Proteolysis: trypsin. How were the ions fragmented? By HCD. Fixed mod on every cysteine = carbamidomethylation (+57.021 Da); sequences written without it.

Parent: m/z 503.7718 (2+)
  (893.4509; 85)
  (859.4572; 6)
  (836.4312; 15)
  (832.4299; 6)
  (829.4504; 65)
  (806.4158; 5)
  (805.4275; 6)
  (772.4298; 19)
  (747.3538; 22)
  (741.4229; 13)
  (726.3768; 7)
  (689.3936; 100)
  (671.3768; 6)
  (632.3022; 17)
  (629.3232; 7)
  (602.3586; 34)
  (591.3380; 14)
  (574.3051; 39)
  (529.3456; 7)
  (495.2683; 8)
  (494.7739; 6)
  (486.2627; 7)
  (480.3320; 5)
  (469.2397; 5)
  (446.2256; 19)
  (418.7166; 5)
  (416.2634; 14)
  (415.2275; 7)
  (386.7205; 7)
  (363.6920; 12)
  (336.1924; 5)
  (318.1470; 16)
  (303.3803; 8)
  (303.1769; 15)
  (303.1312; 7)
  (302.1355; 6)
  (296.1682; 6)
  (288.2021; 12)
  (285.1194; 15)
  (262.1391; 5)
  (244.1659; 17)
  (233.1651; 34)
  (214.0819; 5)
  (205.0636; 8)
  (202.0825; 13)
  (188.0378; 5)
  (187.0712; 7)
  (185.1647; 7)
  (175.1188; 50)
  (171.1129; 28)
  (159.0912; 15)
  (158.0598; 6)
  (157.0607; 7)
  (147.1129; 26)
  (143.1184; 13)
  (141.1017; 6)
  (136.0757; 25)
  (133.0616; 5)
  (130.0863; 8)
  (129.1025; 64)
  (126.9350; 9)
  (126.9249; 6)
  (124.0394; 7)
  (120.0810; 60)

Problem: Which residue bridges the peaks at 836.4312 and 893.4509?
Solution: A difference of 57.0197 is observed; it matches glycine (G), residue mass 57.0215.

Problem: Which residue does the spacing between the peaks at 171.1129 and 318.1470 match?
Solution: They sit 147.0341 apart, and that matches methionine (M) with oxidation (residue mass 147.0354).

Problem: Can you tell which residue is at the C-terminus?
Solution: Arginine (R)

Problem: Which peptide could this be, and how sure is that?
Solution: IGM(ox)SVNTLR, probability 99%

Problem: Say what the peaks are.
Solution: a2+ 143.1184, b2+ 171.1129, y1+ 175.1188, y2+ 288.2021, b3+ 318.1470, y6-H2O++ 336.1924, y7-CH4SO++ 386.7205, y7++ 418.7166, y4-NH3+ 486.2627, precursor-H2O++ 494.7739, y5+ 602.3586, y6-H2O+ 671.3768, y6+ 689.3936, y7-CH4SO+ 772.4298, y8-CH4SO+ 829.4504, b8+ 832.4299, y7+ 836.4312, y8+ 893.4509

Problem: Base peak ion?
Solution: The peak at m/z 689.3936 is the ion y6+, which here means the last 6 residues (SVNTLR), charge 1+.

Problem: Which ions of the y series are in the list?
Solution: y1, y2, y5, y6, y7 and y8.

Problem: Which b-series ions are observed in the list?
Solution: b2, b3 and b8.

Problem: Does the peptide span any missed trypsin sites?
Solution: None present.